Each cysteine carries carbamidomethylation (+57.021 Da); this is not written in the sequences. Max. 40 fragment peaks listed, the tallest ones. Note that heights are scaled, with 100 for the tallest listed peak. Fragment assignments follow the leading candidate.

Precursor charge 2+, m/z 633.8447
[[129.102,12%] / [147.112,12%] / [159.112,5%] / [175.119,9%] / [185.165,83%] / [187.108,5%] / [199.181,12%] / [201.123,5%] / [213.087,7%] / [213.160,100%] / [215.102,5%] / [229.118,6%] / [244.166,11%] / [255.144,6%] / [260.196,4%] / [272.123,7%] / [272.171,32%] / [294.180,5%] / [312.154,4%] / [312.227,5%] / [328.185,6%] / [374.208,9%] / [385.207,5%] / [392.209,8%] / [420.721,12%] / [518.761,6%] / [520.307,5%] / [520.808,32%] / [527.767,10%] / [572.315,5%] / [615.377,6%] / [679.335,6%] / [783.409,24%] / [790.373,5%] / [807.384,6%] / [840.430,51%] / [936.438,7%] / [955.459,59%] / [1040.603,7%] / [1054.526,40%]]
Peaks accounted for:
  175.119 y1 +R
  272.171 y2 +P
  572.315 y5 +SNV
  783.409 y7 +PN
  392.209 y7++
  840.430 y8 +G
  420.721 y8++
  955.459 y9 +D
  1054.526 y10 +V
  527.767 y10++
  213.160 b2 +VL
  312.227 b3 +V
  255.144 y2-NH3
  518.761 y10-H2O++
  185.165 a2
  187.108 int VD-CO
  215.102 int VD
  272.123 int VDG
  328.185 int LVD
  385.207 int LVDG
Proposed sequence: VLVDGPNSNVPR
Estimated probability: 0.99
Matched intensity: 74%; Cleavages seen: 7 of 11; Species: Psylliodes chrysocephalus; Precursor neutral mass: 1265.675 Da; Stretches of unproven order: V1-L2, P6-N7, S8-V10

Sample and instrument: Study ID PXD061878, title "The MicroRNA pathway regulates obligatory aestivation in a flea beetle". The material is from Psylliodes chrysocephalus. Recorded for this sample: material: whole body, adult females (pool of 4). The peptides come from proteins digested with trypsin. Recorded with HCD fragmentation (instrument: Q Exactive).